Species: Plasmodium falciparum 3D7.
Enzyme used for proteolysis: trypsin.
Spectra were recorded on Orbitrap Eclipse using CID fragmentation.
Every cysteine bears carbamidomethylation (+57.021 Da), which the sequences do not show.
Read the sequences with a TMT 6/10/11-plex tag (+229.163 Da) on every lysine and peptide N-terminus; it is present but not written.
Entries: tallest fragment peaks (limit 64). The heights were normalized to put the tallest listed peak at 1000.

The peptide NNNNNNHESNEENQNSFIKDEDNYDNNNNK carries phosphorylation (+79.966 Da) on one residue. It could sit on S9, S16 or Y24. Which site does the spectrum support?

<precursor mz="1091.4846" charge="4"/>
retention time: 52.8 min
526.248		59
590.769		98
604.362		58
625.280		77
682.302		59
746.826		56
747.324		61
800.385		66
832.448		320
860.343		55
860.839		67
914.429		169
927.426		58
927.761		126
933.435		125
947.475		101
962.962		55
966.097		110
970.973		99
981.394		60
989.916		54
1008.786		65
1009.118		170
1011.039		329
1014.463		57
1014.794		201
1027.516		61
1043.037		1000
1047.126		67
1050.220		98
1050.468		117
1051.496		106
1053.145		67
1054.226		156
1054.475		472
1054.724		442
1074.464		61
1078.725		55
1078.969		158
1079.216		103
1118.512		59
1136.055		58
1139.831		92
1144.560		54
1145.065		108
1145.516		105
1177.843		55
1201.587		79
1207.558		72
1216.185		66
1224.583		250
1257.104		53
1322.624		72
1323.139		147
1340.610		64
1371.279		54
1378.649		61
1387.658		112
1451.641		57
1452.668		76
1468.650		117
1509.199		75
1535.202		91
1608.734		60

Looking at b14++ at 981.394, y16++ at 1201.587 and y18++ at 1322.624, the match is with S9, not with S16. Placement on S9 fits y12++ at 970.973, y8 at 1224.583 and y10 at 1468.650; placement on Y24 does not. It is on S9, making the peptide NNNNNNHES[Phospho]NEENQNSFIKDEDNYDNNNNK.

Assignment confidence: 0.99
Labelled peaks: y3 = 604.362; y5 = 832.448; y6 = 947.475; y8 = 1224.583; y10 = 1468.650; y12++ = 970.973; y13++ = 1027.516; y15++ = 1144.560; y16++ = 1201.587; y18++ = 1322.624; b5 = 800.385; b6 = 914.429; b7 = 1051.496; b7++ = 526.248; b8++ = 590.769; b12++ = 860.343; b14++ = 981.394; b19+++ = 927.426; b21+++ = 1008.786; b22+++ = 1047.126; b25+++ = 1177.843; y8-NH3 = 1207.558; y10-NH3 = 1451.641; y15-NH3++ = 1136.055; y17-NH3++ = 1257.104; y19-NH3++ = 1378.649; b9-H3PO4++ = 625.280; b10-H3PO4++ = 682.302; b11-H3PO4++ = 746.826; b11-H3PO4++ M+1 = 747.324; b12++ M+1 = 860.839; b19+++ M+1 = 927.761; b21+++ M+1 = 1009.118; y15++ M+1 = 1145.065